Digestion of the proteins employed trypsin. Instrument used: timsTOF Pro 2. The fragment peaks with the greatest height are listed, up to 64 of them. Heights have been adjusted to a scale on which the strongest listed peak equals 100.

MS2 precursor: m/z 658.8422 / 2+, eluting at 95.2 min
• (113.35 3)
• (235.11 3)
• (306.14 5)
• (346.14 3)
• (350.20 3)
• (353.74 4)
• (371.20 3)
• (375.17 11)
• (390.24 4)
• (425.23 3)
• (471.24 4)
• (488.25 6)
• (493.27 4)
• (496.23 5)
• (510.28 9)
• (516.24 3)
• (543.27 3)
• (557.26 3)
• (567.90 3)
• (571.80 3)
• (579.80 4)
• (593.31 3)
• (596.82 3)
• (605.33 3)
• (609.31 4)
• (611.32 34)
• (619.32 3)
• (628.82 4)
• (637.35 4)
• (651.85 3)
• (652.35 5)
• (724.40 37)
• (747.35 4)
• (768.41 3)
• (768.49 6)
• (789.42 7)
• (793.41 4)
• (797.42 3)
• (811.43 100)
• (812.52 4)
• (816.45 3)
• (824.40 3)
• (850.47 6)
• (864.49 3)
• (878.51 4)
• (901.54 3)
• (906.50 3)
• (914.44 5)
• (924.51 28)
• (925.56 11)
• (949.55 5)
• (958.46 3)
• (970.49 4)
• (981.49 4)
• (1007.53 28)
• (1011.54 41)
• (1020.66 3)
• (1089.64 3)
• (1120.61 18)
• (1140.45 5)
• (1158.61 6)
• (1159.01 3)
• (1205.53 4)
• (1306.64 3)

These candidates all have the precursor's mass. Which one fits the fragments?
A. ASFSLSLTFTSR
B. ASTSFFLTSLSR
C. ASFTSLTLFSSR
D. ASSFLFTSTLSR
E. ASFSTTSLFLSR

A.

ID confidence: 99%
Annotation:
811.43,y7
1011.54,y9
724.40,y6
611.32,y5
924.51,y8
375.17,b4-H2O
789.42,b8-H2O
488.25,b5-H2O
1158.61,y10
306.14,b3
793.41,y7-H2O
593.31,y5-H2O
235.11,int(SF)
906.50,y8-H2O